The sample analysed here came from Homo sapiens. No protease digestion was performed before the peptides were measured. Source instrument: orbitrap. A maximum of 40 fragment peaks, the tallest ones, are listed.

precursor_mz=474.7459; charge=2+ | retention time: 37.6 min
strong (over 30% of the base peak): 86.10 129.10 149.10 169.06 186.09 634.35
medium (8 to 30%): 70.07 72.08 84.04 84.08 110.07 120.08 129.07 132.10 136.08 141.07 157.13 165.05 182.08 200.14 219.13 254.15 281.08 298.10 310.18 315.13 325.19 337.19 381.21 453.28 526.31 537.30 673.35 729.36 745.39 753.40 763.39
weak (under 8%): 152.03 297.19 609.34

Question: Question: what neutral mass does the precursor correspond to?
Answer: That works out to 947.477 Da: (m/z − 1.00728) × 2.

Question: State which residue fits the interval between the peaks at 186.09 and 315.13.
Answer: Gap: 129.04 | Match: glutamate (E) | Residue mass: 129.04

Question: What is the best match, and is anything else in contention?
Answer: GQEPGVAKY
Probability: 90%
Lower-ranked matches: none in contention

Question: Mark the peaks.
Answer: 182.08 = y1+, 310.18 = y2+, 381.21 = y3+, 537.30 = y5+, 634.35 = y6+, 763.39 = y7+, 186.09 = b2+, 315.13 = b3+, 745.39 = y7-H2O+, 169.06 = b2-NH3+, 298.10 = b3-NH3+, 200.14 = internal AK, 254.15 = internal PGV, 325.19 = internal PGVA, 453.28 = internal PGVAK, 70.07 = imm. P, 72.08 = imm. V, 84.04 = imm. E-H2O, 84.08 = imm. K-NH3, 136.08 = imm. Y

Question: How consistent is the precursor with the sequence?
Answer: A theoretical m/z of 474.7429 puts the error at +6.3 ppm.

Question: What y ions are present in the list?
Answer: y1, y2, y3, y5, y6 and y7.